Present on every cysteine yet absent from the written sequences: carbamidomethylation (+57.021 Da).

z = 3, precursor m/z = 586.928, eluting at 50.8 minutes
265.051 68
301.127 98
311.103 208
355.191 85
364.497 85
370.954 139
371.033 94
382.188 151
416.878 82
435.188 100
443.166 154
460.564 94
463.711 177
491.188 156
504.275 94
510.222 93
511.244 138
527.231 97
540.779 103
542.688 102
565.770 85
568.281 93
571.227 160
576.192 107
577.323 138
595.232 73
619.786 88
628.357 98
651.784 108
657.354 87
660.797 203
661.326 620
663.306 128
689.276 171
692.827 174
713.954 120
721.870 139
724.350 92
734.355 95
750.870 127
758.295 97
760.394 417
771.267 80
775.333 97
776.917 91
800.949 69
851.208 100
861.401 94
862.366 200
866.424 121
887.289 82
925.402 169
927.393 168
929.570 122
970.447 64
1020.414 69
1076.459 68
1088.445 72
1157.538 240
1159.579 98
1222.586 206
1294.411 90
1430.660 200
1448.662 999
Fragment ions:
- 661.326: y5
- 760.394: y6
- 568.281: y9²⁺
- 1222.586: y10
- 1448.662: y12
- 311.103: b2
- 771.267: b6
- 1430.660: y12-H2O
- 576.192: PESM[Oxidation]D internal
- 689.276: PESM[Oxidation]DI internal
Peptide call: YM[Oxidation]PESM[Oxidation]DIVHYVDK (probable)
Calculated mass: 1757.7641 Da
Share of listed intensity explained: 34%
Cleavages seen: 6 of 13
Source protein: Glutaredoxin 2 (grxB, P0AC61)
Precursor neutral mass: 1757.762 Da
Order not shown by the fragments: Y1-M2, P3-E4, D7-I8, H10-K14

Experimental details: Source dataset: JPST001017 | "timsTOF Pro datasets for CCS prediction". The sample was obtained from Escherichia coli. Sample conditions: run type: fraction series; extract: tryptic digest, SCX StageTip fractionation; fraction: SCX fraction 2. The peptides come from proteins digested with trypsin. Run on timsTOF Pro.